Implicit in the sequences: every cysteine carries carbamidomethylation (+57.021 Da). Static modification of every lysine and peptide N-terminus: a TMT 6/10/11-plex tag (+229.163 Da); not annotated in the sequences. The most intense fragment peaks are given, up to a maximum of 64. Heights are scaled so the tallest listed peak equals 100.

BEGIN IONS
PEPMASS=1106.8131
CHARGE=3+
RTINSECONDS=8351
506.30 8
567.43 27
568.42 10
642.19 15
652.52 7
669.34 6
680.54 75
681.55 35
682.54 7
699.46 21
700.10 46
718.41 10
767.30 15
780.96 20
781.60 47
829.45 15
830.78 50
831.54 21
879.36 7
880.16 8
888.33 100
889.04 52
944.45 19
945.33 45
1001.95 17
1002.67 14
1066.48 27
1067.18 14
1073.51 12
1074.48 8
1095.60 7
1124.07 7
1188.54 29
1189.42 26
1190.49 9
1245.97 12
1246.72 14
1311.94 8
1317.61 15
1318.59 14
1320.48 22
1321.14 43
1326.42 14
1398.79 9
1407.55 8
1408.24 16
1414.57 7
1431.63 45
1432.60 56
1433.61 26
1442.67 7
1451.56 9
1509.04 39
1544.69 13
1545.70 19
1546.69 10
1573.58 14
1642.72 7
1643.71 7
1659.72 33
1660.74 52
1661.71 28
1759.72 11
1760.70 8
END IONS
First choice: ISHIPENFDDYVDINEDEDCYSDER, very high, 99%
Modifications: only the fixed ones; Elemental formula: C138[13C]4H205N34[15N]O55S; Matched intensity: 52%; Cleavages seen: 15 of 24; From protein: Centrosome-associated protein 350 (CEP350, Q5VT06); Location: 2563-2587
Explained peaks:
506.30 → y4
669.34 → y5
829.45 → y6
944.45 → y7
1073.51 → y8
1188.54 → y9
1317.61 → y10
1431.63 → y11
1544.69 → y12
1659.72 → y13
880.16 → y14²⁺
1320.48 → y21²⁺
567.43 → b3
680.54 → b4
642.19 → b9²⁺
699.46 → b10²⁺
780.96 → b11²⁺
888.33 → b13²⁺
1001.95 → b15²⁺
1066.48 → b16²⁺
1245.97 → b19²⁺
1407.55 → b21²⁺
1414.57 → y11-NH3
1642.72 → y13-NH3
1002.67 → b7-H2O
652.52 → a4
830.78 → b12²⁺ or y13²⁺
568.42 → b3 iso1
681.55 → b4 iso1
1074.48 → y8 iso1
1189.42 → y9 iso1
1318.59 → y10 iso1
1643.71 → y13-NH3 iso1

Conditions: Species of origin: Homo sapiens. Peptides were generated by digestion with trypsin. Acquired on Orbitrap Fusion Lumos with CID. Fragment m/z values are accurate only to about 0.5.